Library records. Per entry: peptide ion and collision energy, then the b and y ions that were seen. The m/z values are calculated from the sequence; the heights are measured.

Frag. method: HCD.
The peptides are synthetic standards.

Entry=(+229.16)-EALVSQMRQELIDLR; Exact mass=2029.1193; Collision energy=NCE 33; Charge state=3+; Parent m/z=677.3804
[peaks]
175.119/7.00 "y1+"
288.203/99.02 "y2+"
359.213/3.00 "b1+"
430.250/2.00 "b2+"
543.334/3.00 "b3+"
572.821/3.00 "b8++"
629.398/2.00 "y5+"
642.402/4.00 "b4+"
701.372/6.00 "b10++"
729.434/1.00 "b5+"
744.404/1.00 "y12++"
757.914/4.00 "b11++"
814.456/5.00 "b12++"
836.464/3.00 "y14++"
857.493/1.00 "b6+"
871.969/100.00 "b13++"
886.499/2.00 "y7+"
928.511/2.00 "b14++"

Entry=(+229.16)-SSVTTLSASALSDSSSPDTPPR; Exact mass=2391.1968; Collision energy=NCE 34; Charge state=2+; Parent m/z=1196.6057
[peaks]
175.119/5.00 "y1+"
272.172/3.00 "y2+"
317.202/10.00 "b1+"
369.224/28.00 "y3+"
404.234/16.00 "b2+"
470.272/100.00 "y4+"
503.303/23.00 "b3+"
604.350/20.00 "b4+"
665.318/3.00 "y13++"
682.352/9.00 "y6+"
705.398/23.00 "b5+"
769.384/3.00 "y7+"
818.482/25.00 "b6+"
856.416/4.00 "y8+"
905.514/18.01 "b7+"
943.448/37.01 "y9+"
976.551/12.00 "b8+"
1058.475/5.00 "y10+"
1063.583/10.00 "b9+"
1134.620/8.00 "b10+"
1145.507/8.00 "y11+"
1247.704/9.00 "b11+"
1258.591/6.00 "y12+"
1329.628/5.00 "y13+"
1334.736/3.00 "b12+"
1416.660/11.00 "y14+"
1449.763/13.00 "b13+"
1487.697/6.00 "y15+"
1536.795/2.00 "b14+"
1574.729/14.00 "y16+"
1687.813/4.00 "y17+"
1710.859/2.00 "b16+"
1889.909/3.00 "y19+"
1922.939/4.00 "b18+"

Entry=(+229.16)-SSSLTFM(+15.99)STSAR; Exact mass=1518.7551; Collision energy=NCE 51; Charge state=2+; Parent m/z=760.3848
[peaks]
175.119/81.98 "y1+"
246.156/21.00 "y2+"
317.202/36.01 "b1+"
333.188/46.00 "y3+"
404.234/39.99 "b2+"
434.236/39.99 "y4+"
491.266/100.00 "b3+"
515.255/1.00 "y9++"
521.268/14.00 "y5+"
604.350/50.98 "b4+"
705.398/39.99 "b5+"
852.466/8.00 "b6+"

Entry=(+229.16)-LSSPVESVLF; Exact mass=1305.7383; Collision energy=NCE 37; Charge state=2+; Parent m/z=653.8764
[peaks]
166.086/12.16 "y1+"
279.170/20.28 "y2+"
343.254/9.46 "b1+"
378.239/1.35 "y3+"
430.286/9.46 "b2+"
517.318/74.32 "b3+"
614.371/2.70 "b4+"
713.440/91.89 "b5+"
842.482/55.42 "b6+"
929.514/100.00 "b7+"
1028.583/21.62 "b8+"

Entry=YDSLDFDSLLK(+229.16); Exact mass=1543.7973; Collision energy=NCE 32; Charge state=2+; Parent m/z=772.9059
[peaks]
279.098/47.00 "b2+"
366.130/50.00 "b3+"
376.276/89.99 "y1+"
476.289/1.00 "y6++"
479.214/3.00 "b4+"
489.360/100.00 "y2+"
594.241/12.00 "b5+"
602.444/35.01 "y3+"
689.476/68.02 "y4+"
804.503/70.02 "y5+"
856.336/2.00 "b7+"
951.571/45.00 "y6+"
1066.598/52.98 "y7+"
1179.682/6.00 "y8+"
1266.714/4.00 "y9+"

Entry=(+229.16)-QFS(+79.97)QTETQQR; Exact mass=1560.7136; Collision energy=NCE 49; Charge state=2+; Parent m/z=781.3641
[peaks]
175.119/68.99 "y1+"
303.178/13.00 "y2+"
358.229/100.00 "b1+"
431.236/9.00 "y3+"
505.297/29.00 "b2+"
532.284/23.00 "y4+"
661.326/5.00 "y5+"
762.374/5.00 "y6+"
890.433/4.00 "y7+"